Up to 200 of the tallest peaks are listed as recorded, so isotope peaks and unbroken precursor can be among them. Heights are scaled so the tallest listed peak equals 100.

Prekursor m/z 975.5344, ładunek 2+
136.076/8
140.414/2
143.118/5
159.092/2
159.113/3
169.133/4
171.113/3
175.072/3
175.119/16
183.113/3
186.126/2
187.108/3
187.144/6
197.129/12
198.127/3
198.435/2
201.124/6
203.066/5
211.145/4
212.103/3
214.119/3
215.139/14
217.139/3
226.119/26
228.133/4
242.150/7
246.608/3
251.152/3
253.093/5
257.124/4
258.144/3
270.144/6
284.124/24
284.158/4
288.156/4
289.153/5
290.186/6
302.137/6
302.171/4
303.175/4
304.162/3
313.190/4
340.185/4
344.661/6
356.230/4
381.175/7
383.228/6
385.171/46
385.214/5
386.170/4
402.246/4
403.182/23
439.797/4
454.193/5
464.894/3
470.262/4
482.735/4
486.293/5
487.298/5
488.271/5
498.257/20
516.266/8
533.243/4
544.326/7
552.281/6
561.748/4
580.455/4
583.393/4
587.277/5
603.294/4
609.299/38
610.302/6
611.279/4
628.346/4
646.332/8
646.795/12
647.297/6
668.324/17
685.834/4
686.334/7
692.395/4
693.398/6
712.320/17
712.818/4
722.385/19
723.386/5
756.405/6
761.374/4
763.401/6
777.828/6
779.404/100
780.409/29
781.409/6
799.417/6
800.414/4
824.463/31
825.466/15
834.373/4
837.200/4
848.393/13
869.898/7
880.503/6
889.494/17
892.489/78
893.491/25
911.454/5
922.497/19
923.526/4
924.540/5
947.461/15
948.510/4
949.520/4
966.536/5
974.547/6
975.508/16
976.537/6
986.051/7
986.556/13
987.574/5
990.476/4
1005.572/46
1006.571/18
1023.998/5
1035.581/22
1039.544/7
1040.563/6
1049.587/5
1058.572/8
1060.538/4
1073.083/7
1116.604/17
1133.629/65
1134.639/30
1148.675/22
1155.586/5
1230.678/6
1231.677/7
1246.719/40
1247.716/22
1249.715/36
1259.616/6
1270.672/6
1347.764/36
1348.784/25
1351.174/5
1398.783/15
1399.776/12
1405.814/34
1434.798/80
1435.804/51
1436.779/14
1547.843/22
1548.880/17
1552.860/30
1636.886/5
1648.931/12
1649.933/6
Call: DSVTLSTLQIIGLGTFER
Confidence: very strong, 99%
Theoretical neutral mass: 1949.0470 Da
Explained intensity: 56%
Bond coverage: 15 of 17
Protein: Echinoderm microtubule-associated protein-like 4 (EML4, Q9HC35)
Precursor neutral mass: 1949.054 Da
Explained peaks:
- 175.119: y1+
- 304.162: y2+
- 552.281: y4+
- 609.299: y5+
- 722.385: y6+
- 779.404: y7+
- 892.489: y8+
- 1005.572: y9+
- 1133.629: y10+
- 1246.719: y11+
- 1347.764: y12+
- 1434.798: y13+
- 1648.931: y15+
- 203.066: b2+
- 302.137: b3+
- 403.182: b4+
- 516.266: b5+
- 603.294: b6+
- 1058.572: b10+
- 1398.783: b14+
- 1116.604: y10-NH3+
- 284.124: b3-H2O+
- 385.171: b4-H2O+
- 498.257: b5-H2O+
- 686.334: b7-H2O+
- 799.417: b8-H2O+
- 1040.563: b10-H2O+
- 175.072: a2+
- 488.271: a5+
- 966.536: p-H2O++
- 143.118: int(IG-CO)
- 159.113: int(SV-CO)
- 171.113: int(IG)
- 183.113: int(VT-H2O)
- 187.108: int(SV)
- 187.144: int(TL-CO)
- 197.129: int(TL-H2O)
- 201.124: int(VT)
- 215.139: int(TL)
- 228.133: int(GLG)
- 242.150: int(LQ)
- 270.144: int(SVT-H2O)
- 288.156: int(SVT)
- 302.171: int(TLS)
- 610.302: y5+ iso1
- 723.386: y6+ iso1
- 780.409: y7+ iso1
- 781.409: y7+ iso2
- 800.414: b8-H2O+ iso1
- 893.491: y8+ iso1
- 1006.571: y9+ iso1
- 1134.639: y10+ iso1
- 1247.716: y11+ iso1
- 1399.776: b14+ iso1
- 1435.804: y13+ iso1
- 1649.933: y15+ iso1

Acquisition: This sample is of Homo sapiens origin. The sample: run type: fraction series; strain: Hep3B; material: cells; health: hepatocellular carcinoma; method: Q Exactive, data-dependent LC-MS/MS; fraction: fraction 17. Ion dissociation was performed by HCD.